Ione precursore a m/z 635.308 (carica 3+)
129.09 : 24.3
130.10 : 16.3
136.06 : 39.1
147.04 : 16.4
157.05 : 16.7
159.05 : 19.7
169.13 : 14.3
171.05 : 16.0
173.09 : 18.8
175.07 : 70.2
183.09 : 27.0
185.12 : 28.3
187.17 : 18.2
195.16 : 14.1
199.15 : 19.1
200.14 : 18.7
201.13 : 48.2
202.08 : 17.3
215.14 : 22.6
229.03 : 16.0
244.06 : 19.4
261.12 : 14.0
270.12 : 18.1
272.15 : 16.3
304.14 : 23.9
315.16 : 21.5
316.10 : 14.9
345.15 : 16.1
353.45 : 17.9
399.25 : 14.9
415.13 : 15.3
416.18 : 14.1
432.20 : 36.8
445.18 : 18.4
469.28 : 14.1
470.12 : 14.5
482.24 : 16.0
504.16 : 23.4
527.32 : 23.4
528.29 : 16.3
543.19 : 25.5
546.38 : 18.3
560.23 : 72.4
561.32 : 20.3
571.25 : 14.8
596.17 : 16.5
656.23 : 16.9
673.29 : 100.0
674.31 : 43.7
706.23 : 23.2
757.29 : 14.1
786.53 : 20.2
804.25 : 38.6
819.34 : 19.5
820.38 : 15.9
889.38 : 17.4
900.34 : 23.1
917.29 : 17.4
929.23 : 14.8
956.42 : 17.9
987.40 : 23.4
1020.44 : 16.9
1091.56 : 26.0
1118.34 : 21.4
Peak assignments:
mz,ion
175.07,y(1)
345.15,y(3)
173.09,y(3)^2
432.20,y(4)
560.23,y(5)
673.29,y(6)
786.53,y(7)
987.40,y(9)
304.14,b(2)
804.25,b(6)
917.29,b(7)
1118.34,b(9)
157.05,y(1)-18
270.12,y(2)-18
415.13,y(4)-17
543.19,y(5)-17
187.17,b(3)-98^2
706.23,b(6)-98
819.34,b(7)-98
1020.44,b(9)-98
129.09,a(1)
900.34,y(8) or b(7)-17
561.32,y(5) isotope
674.31,y(6) isotope
Match: RFS(+79.97)M(+15.99)EGISNILQSGIR
Confidence: 0.99
PTMs: phosphorylation on S3 and oxidation on M4 | Matched intensity: 49% | Cleavages seen: 9 of 15 | Taxon: Rattus norvegicus | Stretches of unproven order: R1-F2, S3-G6, S8-N9, G14-I15

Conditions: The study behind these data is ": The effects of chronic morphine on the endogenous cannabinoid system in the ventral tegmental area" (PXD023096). The sample analysed here came from Rattus norvegicus. Sample conditions: strain: Sprague Dawley; material: ventral tegmental area tissue; extract: RIPA lysate, SDS-PAGE in-gel trypsin digest. MS instrument: Orbitrap Fusion Lumos. MS2 resolution: low (0.5 m/z tolerance).